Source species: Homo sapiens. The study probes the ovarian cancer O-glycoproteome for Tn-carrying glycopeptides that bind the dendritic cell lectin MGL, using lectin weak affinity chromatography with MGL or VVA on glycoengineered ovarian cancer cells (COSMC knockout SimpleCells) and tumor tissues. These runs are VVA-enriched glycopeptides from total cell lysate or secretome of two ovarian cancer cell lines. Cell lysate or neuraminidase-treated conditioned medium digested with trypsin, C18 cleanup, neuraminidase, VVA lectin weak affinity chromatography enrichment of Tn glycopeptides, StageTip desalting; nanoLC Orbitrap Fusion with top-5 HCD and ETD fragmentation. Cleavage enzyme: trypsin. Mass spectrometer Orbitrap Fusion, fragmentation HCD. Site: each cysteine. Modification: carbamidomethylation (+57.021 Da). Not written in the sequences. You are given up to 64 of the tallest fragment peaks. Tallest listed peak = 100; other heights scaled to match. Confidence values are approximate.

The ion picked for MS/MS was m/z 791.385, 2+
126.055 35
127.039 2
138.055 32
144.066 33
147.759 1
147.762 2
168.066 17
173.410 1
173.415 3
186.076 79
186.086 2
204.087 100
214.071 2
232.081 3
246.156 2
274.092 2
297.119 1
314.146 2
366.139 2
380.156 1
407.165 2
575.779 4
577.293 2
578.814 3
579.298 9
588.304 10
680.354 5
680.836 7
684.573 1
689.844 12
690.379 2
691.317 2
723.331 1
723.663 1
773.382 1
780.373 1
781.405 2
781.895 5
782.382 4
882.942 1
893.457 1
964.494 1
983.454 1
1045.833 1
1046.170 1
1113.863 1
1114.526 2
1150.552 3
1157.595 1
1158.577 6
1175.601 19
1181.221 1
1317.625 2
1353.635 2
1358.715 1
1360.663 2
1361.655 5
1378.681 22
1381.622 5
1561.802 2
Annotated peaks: none made
Plausible peptides: no reliable match
Observed mass: 1580.755 Da